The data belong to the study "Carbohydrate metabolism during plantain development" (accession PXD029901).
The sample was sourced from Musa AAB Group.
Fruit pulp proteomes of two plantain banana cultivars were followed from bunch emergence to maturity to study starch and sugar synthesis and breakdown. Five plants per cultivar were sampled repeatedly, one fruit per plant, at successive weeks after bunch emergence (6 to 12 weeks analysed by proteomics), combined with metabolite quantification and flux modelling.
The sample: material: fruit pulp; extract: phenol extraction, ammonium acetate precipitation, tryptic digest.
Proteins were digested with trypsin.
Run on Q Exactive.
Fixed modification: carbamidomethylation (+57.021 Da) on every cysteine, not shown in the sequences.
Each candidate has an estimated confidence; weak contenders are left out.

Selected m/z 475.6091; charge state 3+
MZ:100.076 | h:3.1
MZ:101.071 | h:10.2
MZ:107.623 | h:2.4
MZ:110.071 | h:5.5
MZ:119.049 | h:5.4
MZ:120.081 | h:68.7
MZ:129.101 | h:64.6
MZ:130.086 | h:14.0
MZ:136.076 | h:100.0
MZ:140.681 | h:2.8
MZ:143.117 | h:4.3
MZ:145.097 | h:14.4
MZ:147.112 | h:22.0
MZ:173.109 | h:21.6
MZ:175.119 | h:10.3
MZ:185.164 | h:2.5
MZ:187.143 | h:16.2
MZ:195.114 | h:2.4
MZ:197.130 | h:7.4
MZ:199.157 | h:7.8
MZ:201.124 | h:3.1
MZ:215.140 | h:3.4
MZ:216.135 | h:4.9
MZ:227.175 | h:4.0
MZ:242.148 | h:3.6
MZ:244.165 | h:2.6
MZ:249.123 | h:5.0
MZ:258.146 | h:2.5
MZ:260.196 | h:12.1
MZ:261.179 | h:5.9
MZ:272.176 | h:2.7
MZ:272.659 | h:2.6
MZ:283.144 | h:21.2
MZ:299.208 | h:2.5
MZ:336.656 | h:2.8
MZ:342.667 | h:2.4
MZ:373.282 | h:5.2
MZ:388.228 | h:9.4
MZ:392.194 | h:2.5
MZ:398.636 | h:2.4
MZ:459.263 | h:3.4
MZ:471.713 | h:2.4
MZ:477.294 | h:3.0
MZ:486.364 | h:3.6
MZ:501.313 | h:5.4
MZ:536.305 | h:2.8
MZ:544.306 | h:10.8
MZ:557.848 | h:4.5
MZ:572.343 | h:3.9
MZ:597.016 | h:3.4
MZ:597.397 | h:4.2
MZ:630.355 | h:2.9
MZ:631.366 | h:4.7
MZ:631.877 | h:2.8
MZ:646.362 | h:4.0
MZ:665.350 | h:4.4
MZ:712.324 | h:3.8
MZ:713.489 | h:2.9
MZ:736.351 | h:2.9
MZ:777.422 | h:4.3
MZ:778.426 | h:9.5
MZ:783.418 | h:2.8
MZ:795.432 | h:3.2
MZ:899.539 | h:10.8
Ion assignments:
- 136.076: imm(Y)
- 120.081: imm(F)
- 129.101: y(1)-H2O
- 147.112: y(1)
- 283.144: a(2)
- 187.143: y(3)^2
- 130.086: y(1)-NH3
- 260.196: y(2)
- 899.539: y(8)
- 101.071: imm(Q)
- 373.282: y(3)
- 216.135: int(SK)
- 557.848: y(10)^2
- 597.397: y(5)-NH3
- 227.175: int(II)
- 712.324: b(6)
- 242.148: int(QI)
- 486.364: y(4)
- 713.489: y(6)
Rank 1: YFSKDAVQIIIK 99%
Formula: C68H109N15O18
Theoretical neutral mass: 1423.8075 Da
Precursor mass error: -1.4 ppm
Neutral mass: 1423.805 Da